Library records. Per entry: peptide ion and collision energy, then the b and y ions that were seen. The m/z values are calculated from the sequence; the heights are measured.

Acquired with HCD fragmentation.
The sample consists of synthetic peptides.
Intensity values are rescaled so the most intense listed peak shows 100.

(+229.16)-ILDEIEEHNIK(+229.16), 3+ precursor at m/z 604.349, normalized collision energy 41
(343.254,30) = b1,
(370.734,17) = y4²⁺,
(376.276,81) = y1,
(456.338,17) = b2,
(489.360,54) = y2,
(571.365,75) = b3,
(603.403,73) = y3,
(604.822,7) = b8²⁺,
(661.843,5) = b9²⁺,
(700.408,100) = b4,
(740.462,13) = y4,
(813.492,32) = b5,
(869.504,4) = y5,
(942.535,34) = b6,
(998.547,3) = y6,
(1071.577,21) = b7

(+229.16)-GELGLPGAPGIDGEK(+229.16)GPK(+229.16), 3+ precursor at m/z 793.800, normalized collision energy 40
(287.192,10) = b1,
(376.276,9) = y1,
(416.234,41) = b2,
(444.308,11) = y4²⁺,
(473.328,19) = y2,
(508.829,2) = y5²⁺,
(529.318,23) = b3,
(530.350,28) = y3,
(537.340,51) = y6²⁺,
(586.340,100) = b4,
(594.853,6) = y7²⁺,
(651.395,3) = y8²⁺,
(679.906,2) = y9²⁺,
(699.424,74) = b5,
(728.432,35) = y10²⁺,
(763.951,6) = y11²⁺,
(792.461,4) = y12²⁺,
(796.477,3) = b6,
(840.988,22) = y13²⁺,
(853.498,22) = b7,
(887.608,9) = y4,
(897.530,4) = y14²⁺,
(924.535,20) = b8,
(925.525,9) = b15²⁺,
(926.041,1) = y15²⁺,
(954.036,1) = b16²⁺,
(1016.650,2) = y5,
(1073.672,17) = y6,
(1078.609,3) = b10,
(1188.699,9) = y7,
(1306.720,5) = b12,
(1358.804,3) = y9,
(1455.857,9) = y10,
(1492.785,1) = b14,
(1526.894,4) = y11,
(1583.916,1) = y12,
(1680.969,4) = y13

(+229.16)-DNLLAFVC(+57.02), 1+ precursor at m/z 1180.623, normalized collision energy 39
(179.048,9) = y1,
(278.117,3) = y2,
(345.197,48) = b1,
(459.240,100) = b2,
(572.324,80) = b3,
(685.408,54) = b4,
(756.445,30) = b5,
(903.514,3) = b6

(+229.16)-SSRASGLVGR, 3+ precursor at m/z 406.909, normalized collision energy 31
(175.119,72) = y1,
(222.650,6) = y4²⁺,
(232.140,30) = y2,
(280.671,42) = b3²⁺,
(316.190,6) = b4²⁺,
(317.202,16) = b1,
(331.209,76) = y3,
(359.706,7) = b5²⁺,
(388.217,34) = b6²⁺,
(404.234,27) = b2,
(408.246,4) = y8²⁺,
(444.293,28) = y4,
(444.759,100) = b7²⁺,
(451.762,11) = y9²⁺,
(494.293,55) = b8²⁺,
(501.314,97) = y5,
(522.804,71) = b9²⁺,
(588.346,90) = y6,
(659.383,72) = y7,
(775.426,5) = b6,
(888.510,20) = b7

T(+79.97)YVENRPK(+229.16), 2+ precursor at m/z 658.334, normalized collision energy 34
(372.240,57) = y4²⁺,
(376.276,6) = y1,
(436.761,15) = y5²⁺,
(473.328,55) = y2,
(486.295,16) = y6²⁺,
(567.827,100) = y7²⁺,
(743.473,3) = y4,
(872.515,7) = y5,
(971.584,6) = y6

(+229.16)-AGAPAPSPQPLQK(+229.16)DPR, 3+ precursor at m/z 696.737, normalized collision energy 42
(175.119,22) = y1,
(272.172,100) = y2,
(301.207,5) = b1,
(358.229,10) = b2,
(429.266,19) = b3,
(526.319,2) = b4,
(597.356,10) = b5,
(781.441,3) = b7,
(909.020,1) = b14²⁺,
(1082.652,1) = y7

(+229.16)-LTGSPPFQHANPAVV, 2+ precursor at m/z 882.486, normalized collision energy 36
(217.155,6) = y2,
(343.254,25) = b1,
(385.245,12) = y4,
(444.302,14) = b2,
(499.287,3) = y5,
(501.323,16) = b3,
(588.355,100) = b4,
(588.812,10) = y11²⁺,
(597.827,61) = b9²⁺,
(633.346,47) = b10²⁺,
(685.408,4) = b5,
(690.367,54) = b11²⁺,
(707.383,3) = y7,
(738.893,16) = b12²⁺,
(774.412,9) = b13²⁺,
(823.946,3) = b14²⁺,
(929.529,33) = b7,
(1057.588,68) = b8,
(1176.616,2) = y11,
(1194.647,8) = b9,
(1265.684,3) = b10

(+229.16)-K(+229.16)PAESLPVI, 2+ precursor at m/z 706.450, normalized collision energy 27
(231.170,2) = y2,
(328.223,54) = y3,
(441.307,2) = y4,
(442.784,7) = b4²⁺,
(486.300,10) = b5²⁺,
(528.339,2) = y5,
(542.842,94) = b6²⁺,
(587.428,11) = b1,
(591.368,26) = b7²⁺,
(640.903,100) = b8²⁺,
(825.472,3) = y8,
(884.561,2) = b4,
(971.593,4) = b5,
(1084.677,32) = b6

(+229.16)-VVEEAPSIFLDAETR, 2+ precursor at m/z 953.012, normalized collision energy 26
(175.119,13) = y1,
(276.167,53) = y2,
(329.239,74) = b1,
(405.209,3) = y3,
(428.307,40) = b2,
(476.246,100) = y4,
(557.350,37) = b3,
(574.801,1) = y10²⁺,
(591.273,6) = y5,
(686.392,45) = b4,
(704.357,3) = y6,
(757.429,68) = b5,
(851.426,7) = y7,
(854.482,1) = b6,
(964.510,1) = y8,
(1051.542,1) = y9,
(1054.598,8) = b8,
(1148.595,30) = y10,
(1201.667,5) = b9,
(1219.632,14) = y11,
(1348.674,9) = y12,
(1429.778,20) = b11,
(1477.717,10) = y13,
(1500.815,1) = b12,
(1576.785,16) = y14,
(1629.857,6) = b13,
(1730.905,2) = b14

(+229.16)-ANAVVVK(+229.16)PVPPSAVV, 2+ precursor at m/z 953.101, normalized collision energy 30
(301.207,6) = b1,
(415.250,4) = b2,
(472.277,2) = y5,
(486.287,7) = b3,
(569.329,92) = y6,
(570.879,32) = b7²⁺,
(585.356,13) = b4,
(619.405,4) = b8²⁺,
(668.939,100) = b9²⁺,
(684.424,12) = b5,
(717.466,4) = b10²⁺,
(765.451,6) = y8,
(783.493,11) = b6,
(809.508,10) = b12²⁺,
(845.027,22) = b13²⁺,
(894.561,28) = b14²⁺,
(1122.708,4) = y9,
(1140.750,13) = b7,
(1221.777,2) = y10,
(1237.803,2) = b8,
(1320.845,2) = y11,
(1336.872,22) = b9,
(1419.914,1) = y12

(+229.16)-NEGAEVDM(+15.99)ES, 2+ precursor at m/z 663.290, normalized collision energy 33
(106.050,3) = y1,
(235.092,3) = y2,
(344.213,6) = b1,
(382.128,5) = y3,
(473.256,11) = b2,
(497.155,2) = y4,
(530.277,12) = b3,
(601.314,31) = b4,
(730.357,100) = b5,
(829.425,37) = b6,
(944.452,58) = b7,
(1091.488,6) = b8

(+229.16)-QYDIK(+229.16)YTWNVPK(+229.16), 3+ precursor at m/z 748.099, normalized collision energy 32
(358.229,8) = b1,
(376.276,7) = y1,
(473.328,61) = y2,
(521.292,3) = b2,
(553.834,12) = b5²⁺,
(572.397,8) = y3,
(635.366,13) = b6²⁺,
(636.319,25) = b3,
(685.890,22) = b7²⁺,
(747.448,100) = y8²⁺,
(778.929,12) = b8²⁺,
(803.990,28) = y9²⁺,
(835.951,33) = b9²⁺,
(861.503,5) = y10²⁺,
(872.519,8) = y5,
(885.485,33) = b10²⁺,
(943.035,9) = y11²⁺,
(973.567,4) = y6,
(1136.630,3) = y7

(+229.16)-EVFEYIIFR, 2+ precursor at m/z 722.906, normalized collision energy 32
(175.119,53) = y1,
(322.187,7) = y2,
(359.213,46) = b1,
(435.271,6) = y3,
(458.281,25) = b2,
(548.355,4) = y4,
(605.350,18) = b3,
(711.419,52) = y5,
(734.392,80) = b4,
(840.461,13) = y6,
(897.456,100) = b5,
(987.530,44) = y7,
(1010.540,95) = b6,
(1086.598,55) = y8,
(1123.624,52) = b7,
(1270.692,21) = b8

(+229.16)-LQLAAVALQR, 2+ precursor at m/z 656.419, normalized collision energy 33
(175.119,92) = y1,
(303.178,12) = y2,
(343.254,100) = b1,
(416.262,10) = y3,
(471.313,74) = b2,
(487.299,16) = y4,
(584.397,42) = b3,
(586.367,14) = y5,
(655.434,43) = b4,
(657.404,54) = y6,
(726.471,75) = b5,
(728.441,51) = y7,
(825.540,50) = b6,
(841.525,42) = y8,
(896.577,69) = b7,
(969.584,77) = y9,
(1009.661,29) = b8,
(1137.719,18) = b9